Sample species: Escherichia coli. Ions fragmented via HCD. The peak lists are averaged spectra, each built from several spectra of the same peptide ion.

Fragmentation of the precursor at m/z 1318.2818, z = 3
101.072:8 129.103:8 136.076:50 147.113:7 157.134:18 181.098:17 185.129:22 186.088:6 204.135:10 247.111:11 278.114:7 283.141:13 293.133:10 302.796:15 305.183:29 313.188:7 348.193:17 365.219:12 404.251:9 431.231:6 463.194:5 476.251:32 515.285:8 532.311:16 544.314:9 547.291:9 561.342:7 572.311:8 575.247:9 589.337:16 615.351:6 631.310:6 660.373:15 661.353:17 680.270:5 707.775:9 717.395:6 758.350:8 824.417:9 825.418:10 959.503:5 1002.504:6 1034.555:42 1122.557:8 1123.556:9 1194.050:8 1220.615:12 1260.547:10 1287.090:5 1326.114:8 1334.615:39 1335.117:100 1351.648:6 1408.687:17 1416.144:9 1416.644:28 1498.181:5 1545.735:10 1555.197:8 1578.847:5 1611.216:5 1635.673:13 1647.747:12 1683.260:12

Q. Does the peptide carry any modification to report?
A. Yes, it carries carbamidomethylation on C19.

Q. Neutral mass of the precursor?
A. M = (m/z − 1.00728) × 3 = 3951.824 Da.

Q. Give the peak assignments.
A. 101.072 [immonium Q], 129.103 [y1-H2O], 136.076 [immonium Y], 147.113 [y1], 157.134 [a2], 185.129 [b2], 186.088 [internal GQ], 204.135 [y2], 278.114 [internal NY], 283.141 [internal PGQ], 305.183 [y3], 313.188 [internal QLA], 348.193 [b3], 404.251 [y4], 463.194 [internal GQNY], 476.251 [b4], 515.285 [y5-NH3], 532.311 [y5], 561.342 [a5], 572.311 [b5-NH3], 575.247 [internal PGQYE], 589.337 [b5], 631.310 [internal PLYEQ], 660.373 [b6], 661.353 [y6], 717.395 [b7], 824.417 [y7], 959.503 [b9], 1034.555 [y9], 1122.557 [b10], 1123.556 [b10 iso1], 1220.615 [y11], 1326.114 [y23-NH3++], 1334.615 [y23++], 1335.117 [y23++ iso1], 1351.648 [y12], 1408.687 [y13], 1416.144 [y24++], 1416.644 [y24++ iso1], 1545.735 [y14]

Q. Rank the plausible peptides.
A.
1) AIYQLAGQNYYPGQYEFQC(cam)LHGMGEPLYEQVTGK (99%)

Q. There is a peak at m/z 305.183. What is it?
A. The signal at m/z 305.183 corresponds to y3, namely the last 3 residues (TGK), charge 1+.

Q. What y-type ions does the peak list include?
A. y1, y2, y3, y4, y5, y6, y7, y9, y11, y12, y13, y14, y23 and y24.